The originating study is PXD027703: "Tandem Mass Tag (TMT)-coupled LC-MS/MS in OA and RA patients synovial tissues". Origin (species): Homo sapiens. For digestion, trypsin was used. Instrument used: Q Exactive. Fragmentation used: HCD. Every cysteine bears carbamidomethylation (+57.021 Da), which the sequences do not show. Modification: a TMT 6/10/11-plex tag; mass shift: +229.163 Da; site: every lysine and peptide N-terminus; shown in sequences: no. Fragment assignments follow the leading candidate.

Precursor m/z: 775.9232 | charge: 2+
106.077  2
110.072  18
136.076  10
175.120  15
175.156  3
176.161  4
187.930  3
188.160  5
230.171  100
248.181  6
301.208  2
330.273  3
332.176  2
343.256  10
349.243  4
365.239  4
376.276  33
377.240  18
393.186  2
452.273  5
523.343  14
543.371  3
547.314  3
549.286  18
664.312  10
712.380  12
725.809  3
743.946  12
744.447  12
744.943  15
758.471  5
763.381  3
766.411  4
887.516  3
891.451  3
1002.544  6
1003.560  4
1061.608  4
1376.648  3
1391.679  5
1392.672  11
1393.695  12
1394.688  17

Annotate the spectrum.
110.072 = immonium H; 230.171 = cleaved tag; 349.243 = a1; 376.276 = y1; 377.240 = b1; 523.343 = y2; 549.286 = b3; 664.312 = b4; 763.381 = b5; 887.516 = y5; 891.451 = b6; 1002.544 = y6

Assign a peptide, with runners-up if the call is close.
FGN[Deamidated]DVQHFK
Probability correct: 0.98

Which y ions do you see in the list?
y1, y2, y5 and y6.

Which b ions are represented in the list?
b1, b3, b4, b5 and b6.